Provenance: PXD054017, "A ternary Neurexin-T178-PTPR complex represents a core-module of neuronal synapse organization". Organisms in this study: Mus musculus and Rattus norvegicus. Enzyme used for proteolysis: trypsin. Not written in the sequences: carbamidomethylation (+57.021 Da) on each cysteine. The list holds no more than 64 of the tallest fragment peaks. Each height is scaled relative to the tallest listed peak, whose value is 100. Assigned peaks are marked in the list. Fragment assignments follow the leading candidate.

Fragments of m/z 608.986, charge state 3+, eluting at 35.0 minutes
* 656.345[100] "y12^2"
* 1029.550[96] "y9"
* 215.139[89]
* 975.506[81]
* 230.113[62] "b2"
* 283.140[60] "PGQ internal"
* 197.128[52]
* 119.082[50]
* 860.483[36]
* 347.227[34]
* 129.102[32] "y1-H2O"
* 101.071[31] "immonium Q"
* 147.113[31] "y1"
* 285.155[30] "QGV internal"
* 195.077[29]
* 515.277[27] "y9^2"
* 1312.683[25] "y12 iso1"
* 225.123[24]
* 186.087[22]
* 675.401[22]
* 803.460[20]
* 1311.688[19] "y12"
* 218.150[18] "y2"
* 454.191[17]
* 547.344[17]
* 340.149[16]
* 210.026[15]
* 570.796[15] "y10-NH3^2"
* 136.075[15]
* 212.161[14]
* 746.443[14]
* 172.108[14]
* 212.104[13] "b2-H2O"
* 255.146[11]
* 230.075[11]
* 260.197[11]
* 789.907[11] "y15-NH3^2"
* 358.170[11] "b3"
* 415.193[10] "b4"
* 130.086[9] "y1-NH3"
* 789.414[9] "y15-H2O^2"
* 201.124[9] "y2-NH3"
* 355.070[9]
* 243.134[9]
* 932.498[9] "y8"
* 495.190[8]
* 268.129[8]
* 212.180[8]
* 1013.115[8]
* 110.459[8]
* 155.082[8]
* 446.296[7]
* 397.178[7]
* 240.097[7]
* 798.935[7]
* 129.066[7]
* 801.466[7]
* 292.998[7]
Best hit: TQQGVPGQPMNLRAEAK (99%)
Modifications: none | Molecular formula: C76H129N25O25S | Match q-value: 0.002 | Precursor neutral mass: 1823.936 Da | Order not shown by the fragments: T1-Q2, P6-Q8, M10-E15
Another precursor seems to contribute: EIDGGAQTVSLK (2+), giving b2 243.134, y2 260.197, y3 347.227, y4 446.296, y5 547.344, y6 675.401, y7 746.443, y8 803.460, y9 860.483, y10 975.506